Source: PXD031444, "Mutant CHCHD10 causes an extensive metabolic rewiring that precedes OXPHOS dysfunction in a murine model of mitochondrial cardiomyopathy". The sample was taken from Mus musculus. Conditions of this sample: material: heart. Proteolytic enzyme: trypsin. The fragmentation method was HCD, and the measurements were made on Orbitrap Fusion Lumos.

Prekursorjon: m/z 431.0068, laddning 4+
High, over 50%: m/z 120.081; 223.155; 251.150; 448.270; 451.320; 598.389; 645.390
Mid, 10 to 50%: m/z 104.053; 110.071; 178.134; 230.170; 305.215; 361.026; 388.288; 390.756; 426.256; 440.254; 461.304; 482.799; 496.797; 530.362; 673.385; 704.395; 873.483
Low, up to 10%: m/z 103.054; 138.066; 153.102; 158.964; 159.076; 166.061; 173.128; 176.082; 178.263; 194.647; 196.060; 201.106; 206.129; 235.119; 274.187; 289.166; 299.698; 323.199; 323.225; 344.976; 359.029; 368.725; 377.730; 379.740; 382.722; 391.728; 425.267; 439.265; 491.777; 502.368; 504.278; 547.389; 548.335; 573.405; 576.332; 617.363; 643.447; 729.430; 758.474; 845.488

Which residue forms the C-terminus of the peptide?
Lysine, symbol K.

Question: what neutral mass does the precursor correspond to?
1719.998 Da = 4 × (m/z − 1.00728).

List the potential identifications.
  HLPK[TMTpro]DPMFK[TMTpro] [99%]

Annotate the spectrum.
* 104.053 = imm. M
* 110.071 = imm. H
* 120.081 = imm. F
* 223.155 = a2
* 251.150 = b2
* 299.698 = y2(2+)
* 305.215 = cleaved tag
* 390.756 = b4(2+)
* 439.265 = b5-H2O(2+)
* 448.270 = b5(2+)
* 451.320 = y1
* 496.797 = b6(2+)
* 502.368 = internal PK[TMTpro]-CO
* 530.362 = internal PK[TMTpro]
* 548.335 = internal K[TMTpro]D
* 598.389 = y2
* 643.447 = internal LPK[TMTpro]
* 645.390 = internal PK[TMTpro]D
* 729.430 = y3
* 758.474 = internal LPK[TMTpro]D
* 873.483 = internal PK[TMTpro]DPM

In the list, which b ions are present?
b2, b4, b5 and b6.